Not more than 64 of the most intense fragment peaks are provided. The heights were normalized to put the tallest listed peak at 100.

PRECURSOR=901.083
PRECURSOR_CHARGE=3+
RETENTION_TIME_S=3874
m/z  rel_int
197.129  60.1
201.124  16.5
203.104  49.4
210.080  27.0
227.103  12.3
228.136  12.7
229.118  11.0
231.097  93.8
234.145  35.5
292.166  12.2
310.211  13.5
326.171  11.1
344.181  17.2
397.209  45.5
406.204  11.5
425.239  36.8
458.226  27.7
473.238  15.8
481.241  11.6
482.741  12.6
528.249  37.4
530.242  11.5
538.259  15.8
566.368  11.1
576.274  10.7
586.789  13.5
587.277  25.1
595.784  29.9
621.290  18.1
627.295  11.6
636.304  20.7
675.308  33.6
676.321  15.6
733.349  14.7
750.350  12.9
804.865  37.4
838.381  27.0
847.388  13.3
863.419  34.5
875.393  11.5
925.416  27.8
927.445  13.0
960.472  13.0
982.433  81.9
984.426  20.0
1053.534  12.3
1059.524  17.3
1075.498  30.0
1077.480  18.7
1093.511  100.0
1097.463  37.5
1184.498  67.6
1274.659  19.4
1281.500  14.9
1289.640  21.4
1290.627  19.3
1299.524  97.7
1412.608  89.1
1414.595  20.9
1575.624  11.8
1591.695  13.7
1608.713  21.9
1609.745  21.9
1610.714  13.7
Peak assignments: y2 234.145; y3 397.209; y4 528.249; y5 675.308; y6 838.381; y7 925.416; y8 982.433; y9 1097.463; y10 1184.498; y11 1299.524; y12 1412.608; y14 1608.713; y14^2+ 804.865; b2 231.097; b3 344.181; b4 458.226; b5 621.290; b7 863.419; b8^2+ 482.741; b9 1093.511; b10^2+ 595.784; b11 1289.640; y11-H2O 1281.500; y14-NH3 1591.695; b3-H2O 326.171; b9-H2O 1075.498; b9-H2O^2+ 538.259; b10-H2O^2+ 586.789; b10-NH3^2+ 587.277; a2 203.104; internal PV 197.129; internal LD-CO 201.124; internal EP 227.103; internal LN 228.136; internal LD 229.118; internal YK 292.166; internal PVL 310.211; internal PVLD 425.239; internal KNTE 473.238; internal PVLDSD 627.295
Sequence: TELNYKNTEPVLDSDGSYFMYSK
Certainty: 0.99
Chemical formula: C120H177N27O42S | Monoisotopic mass: 2700.2265 Da | Share of listed intensity explained: 79% | Backbone bonds with an ion: 19 of 22 | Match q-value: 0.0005 | Precursor neutral mass: 2700.227 Da | Residues whose order the peaks leave open: T1-E2, K6-N7, S22-K23

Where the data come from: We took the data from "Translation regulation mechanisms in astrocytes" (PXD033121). The sample originates from Mus musculus. The enzyme used for digestion was trypsin. Instrument: Q Exactive HF; fragmentation: HCD.